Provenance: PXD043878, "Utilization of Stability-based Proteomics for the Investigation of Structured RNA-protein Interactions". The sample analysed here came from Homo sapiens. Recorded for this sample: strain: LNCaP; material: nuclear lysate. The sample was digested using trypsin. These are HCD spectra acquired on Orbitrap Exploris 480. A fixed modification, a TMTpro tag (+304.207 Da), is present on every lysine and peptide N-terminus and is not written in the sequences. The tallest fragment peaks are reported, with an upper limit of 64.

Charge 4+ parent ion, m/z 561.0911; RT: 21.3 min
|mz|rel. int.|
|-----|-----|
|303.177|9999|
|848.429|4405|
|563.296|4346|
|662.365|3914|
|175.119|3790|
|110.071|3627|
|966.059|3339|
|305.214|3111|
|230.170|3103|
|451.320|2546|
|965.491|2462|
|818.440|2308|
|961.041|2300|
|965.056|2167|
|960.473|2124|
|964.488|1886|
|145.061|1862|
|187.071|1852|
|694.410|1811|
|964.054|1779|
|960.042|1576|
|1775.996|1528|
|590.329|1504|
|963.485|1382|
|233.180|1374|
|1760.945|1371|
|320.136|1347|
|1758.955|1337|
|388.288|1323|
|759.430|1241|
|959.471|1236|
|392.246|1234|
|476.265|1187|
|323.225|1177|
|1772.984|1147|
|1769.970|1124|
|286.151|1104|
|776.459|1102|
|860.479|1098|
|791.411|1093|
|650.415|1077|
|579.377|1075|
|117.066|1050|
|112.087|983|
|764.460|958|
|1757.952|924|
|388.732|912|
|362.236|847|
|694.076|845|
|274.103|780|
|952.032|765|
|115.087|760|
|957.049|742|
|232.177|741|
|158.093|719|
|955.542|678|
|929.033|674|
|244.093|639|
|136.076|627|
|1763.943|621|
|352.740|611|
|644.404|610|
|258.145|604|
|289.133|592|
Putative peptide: SIRDTPAKNAQK [90%]
Modified residues: only the fixed ones; Molecular formula: C79[13C]21H172N22[15N]6O28; Calculated monoisotopic mass: 2240.3422 Da; Error: -3.1 ppm; Share of listed intensity explained: 15%; Bond coverage: 6 of 11; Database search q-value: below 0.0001; From protein: Nucleophosmin (NPM1, P06748); Taxon: Homo sapiens
Peak identities:
* 451.320 = y1
* 579.377 = y2
* 650.415 = y3
* 764.460 = y4
* 392.246 = b1
* 776.459 = b4
* 388.732 = b4^2
* 644.404 = b3-NH3
* 759.430 = b4-NH3
* 860.479 = b5-NH3
* 112.087 = imm(R-NH3)
* 305.214 = tag ion